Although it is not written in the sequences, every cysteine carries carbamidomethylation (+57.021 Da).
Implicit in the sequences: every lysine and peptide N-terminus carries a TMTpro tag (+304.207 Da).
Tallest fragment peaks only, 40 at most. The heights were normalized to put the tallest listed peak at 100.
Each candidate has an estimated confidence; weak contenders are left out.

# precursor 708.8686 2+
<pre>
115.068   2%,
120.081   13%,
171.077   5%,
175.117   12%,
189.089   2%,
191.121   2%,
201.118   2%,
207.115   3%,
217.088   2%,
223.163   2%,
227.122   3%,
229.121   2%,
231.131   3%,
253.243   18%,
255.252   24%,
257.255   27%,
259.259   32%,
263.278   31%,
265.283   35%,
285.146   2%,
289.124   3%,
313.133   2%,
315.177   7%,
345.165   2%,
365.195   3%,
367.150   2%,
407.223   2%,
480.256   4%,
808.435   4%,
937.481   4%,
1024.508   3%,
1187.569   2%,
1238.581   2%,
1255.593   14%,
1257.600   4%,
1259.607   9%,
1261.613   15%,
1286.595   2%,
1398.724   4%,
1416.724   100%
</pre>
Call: SSTEVESFAR [probable, 90%]
Monoisotopic mass: 1415.7217 Da
Precursor error: +0.7 ppm
Bonds covered: 4 of 9
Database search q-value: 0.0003
Protein: Glutathione peroxidase (Gpx8, A0A9J7JGT2)
Organism: Cricetulus griseus
Peak assignments:
m/z 120.08: imm(F)
m/z 175.12: y1
m/z 480.26: y4
m/z 808.44: b5
m/z 937.48: b6
m/z 1024.51: b7
m/z 1416.72: p

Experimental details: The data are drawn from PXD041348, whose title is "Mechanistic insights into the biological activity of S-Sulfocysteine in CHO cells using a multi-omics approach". The analysed material came from Cricetulus griseus. Sample conditions: run type: fraction series; strain: CHO-K1 GS; material: cells; extract: tryptic peptides, high pH reversed-phase fraction; fraction: fraction 1. Peptides were produced with trypsin as the protease. The data come from timsTOF Pro.